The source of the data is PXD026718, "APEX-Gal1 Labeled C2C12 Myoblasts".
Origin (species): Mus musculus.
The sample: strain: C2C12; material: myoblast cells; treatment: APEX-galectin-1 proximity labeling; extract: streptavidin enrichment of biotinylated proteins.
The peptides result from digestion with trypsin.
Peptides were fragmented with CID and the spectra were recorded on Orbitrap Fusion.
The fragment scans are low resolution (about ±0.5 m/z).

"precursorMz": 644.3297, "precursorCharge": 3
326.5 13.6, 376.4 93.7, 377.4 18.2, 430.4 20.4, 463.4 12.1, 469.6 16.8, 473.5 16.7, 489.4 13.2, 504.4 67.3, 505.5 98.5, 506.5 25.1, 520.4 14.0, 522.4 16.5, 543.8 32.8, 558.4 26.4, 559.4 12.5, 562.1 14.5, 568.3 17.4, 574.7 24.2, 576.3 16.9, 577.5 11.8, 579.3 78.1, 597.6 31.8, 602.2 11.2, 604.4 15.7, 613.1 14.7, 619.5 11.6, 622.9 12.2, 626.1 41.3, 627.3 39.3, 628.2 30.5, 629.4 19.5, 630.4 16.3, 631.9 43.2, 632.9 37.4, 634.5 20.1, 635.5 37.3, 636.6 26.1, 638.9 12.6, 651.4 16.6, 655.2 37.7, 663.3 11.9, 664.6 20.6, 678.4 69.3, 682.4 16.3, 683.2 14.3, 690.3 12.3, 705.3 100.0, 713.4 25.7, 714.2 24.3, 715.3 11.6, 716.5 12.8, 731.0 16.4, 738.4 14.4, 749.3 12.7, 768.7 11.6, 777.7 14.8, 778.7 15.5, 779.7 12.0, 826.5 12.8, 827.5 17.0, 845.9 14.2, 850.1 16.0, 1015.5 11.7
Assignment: FGSEFSPELQASFQK[+229.1629]
Match probability: 0.99
Modified residues: a TMT 6/10/11-plex tag on K15; Monoisotopic mass: 1929.9675 Da; Mass error: -0.1 ppm; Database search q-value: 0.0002; Taxon: Bos taurus; Measured neutral mass: 1929.967 Da; Residues whose order the peaks leave open: F1-F5, P7-L9
Explained peaks:
326.5 13.6 "?", 376.4 93.7 "y1", 377.4 18.2 "y1 isotope", 430.4 20.4 "?", 463.4 12.1 "?", 469.6 16.8 "y6(2+)", 473.5 16.7 "?", 489.4 13.2 "?", 504.4 67.3 "y2", 505.5 98.5 "?", 506.5 25.1 "?", 520.4 14.0 "?", 522.4 16.5 "?", 543.8 32.8 "?", 558.4 26.4 "?", 559.4 12.5 "?", 562.1 14.5 "b10(2+)", 568.3 17.4 "b5", 574.7 24.2 "?", 576.3 16.9 "?", 577.5 11.8 "?", 579.3 78.1 "?", 597.6 31.8 "b11(2+)", 602.2 11.2 "?", 604.4 15.7 "?", 613.1 14.7 "?", 619.5 11.6 "?", 622.9 12.2 "?", 626.1 41.3 "?", 627.3 39.3 "?", 628.2 30.5 "?", 629.4 19.5 "?", 630.4 16.3 "?", 631.9 43.2 "b12-H2O(2+)", 632.9 37.4 "?", 634.5 20.1 "?", 635.5 37.3 "?", 636.6 26.1 "?", 638.9 12.6 "?", 651.4 16.6 "y3", 655.2 37.7 "b6", 663.3 11.9 "?", 664.6 20.6 "?", 678.4 69.3 "?", 682.4 16.3 "y10(2+)", 683.2 14.3 "?", 690.3 12.3 "?", 705.3 100.0 "b13-H2O(2+)", 713.4 25.7 "?", 714.2 24.3 "?", 715.3 11.6 "?", 716.5 12.8 "?", 731.0 16.4 "?", 738.4 14.4 "y4", 749.3 12.7 "?", 768.7 11.6 "?", 777.7 14.8 "?", 778.7 15.5 "b14(2+)", 779.7 12.0 "?", 826.5 12.8 "?", 827.5 17.0 "?", 845.9 14.2 "?", 850.1 16.0 "?", 1015.5 11.7 "?"